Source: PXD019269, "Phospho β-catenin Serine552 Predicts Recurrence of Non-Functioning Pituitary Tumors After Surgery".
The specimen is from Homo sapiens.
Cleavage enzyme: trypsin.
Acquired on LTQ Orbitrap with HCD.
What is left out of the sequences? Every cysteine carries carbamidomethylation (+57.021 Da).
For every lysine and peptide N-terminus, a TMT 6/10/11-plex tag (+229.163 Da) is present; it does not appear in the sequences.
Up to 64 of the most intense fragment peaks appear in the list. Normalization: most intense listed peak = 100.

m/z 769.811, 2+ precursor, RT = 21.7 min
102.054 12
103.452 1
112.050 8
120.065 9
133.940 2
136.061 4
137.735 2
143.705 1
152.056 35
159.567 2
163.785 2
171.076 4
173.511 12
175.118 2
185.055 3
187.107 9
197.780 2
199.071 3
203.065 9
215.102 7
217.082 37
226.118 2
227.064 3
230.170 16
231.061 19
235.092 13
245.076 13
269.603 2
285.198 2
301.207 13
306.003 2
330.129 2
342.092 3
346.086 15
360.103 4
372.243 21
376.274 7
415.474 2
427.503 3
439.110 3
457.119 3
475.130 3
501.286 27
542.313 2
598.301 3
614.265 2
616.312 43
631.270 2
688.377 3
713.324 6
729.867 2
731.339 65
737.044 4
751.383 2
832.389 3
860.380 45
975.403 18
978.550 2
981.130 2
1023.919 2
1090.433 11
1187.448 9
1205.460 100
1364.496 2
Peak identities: {"y1 +T": 120.07, "y2 +D": 235.09, "b1 +A": 301.21, "b2 +A": 372.24, "b3 +E": 501.29, "b4 +D": 616.31, "b5 +D": 731.34, "b6 +E": 860.38, "b7 +D": 975.40, "b8 +D": 1090.43, "b9 +D": 1205.46, "y1-H2O": 102.05, "y2-H2O": 217.08, "b4-H2O": 598.30, "b5-H2O": 713.32, "b9-H2O": 1187.45, "a6": 832.39, "int DV-CO": 187.11, "int DD-CO": 203.07, "int DV": 215.10, "int ED-H2O": 227.06, "int DD": 231.06, "int ED": 245.08, "int DDV": 330.13, "int EDD-H2O": 342.09, "int DDD": 346.09, "int EDD": 360.10, "int DDED": 475.13, "whole tag": 230.17}
First choice: AAEDDEDDDVDT, probability 0.99
Bond coverage: 11 of 11
Source protein: Prothymosin alpha (PTMA, P06454)
Taxon: Homo sapiens
Measured neutral mass: 1537.607 Da
Order not fixed by the main ion series: none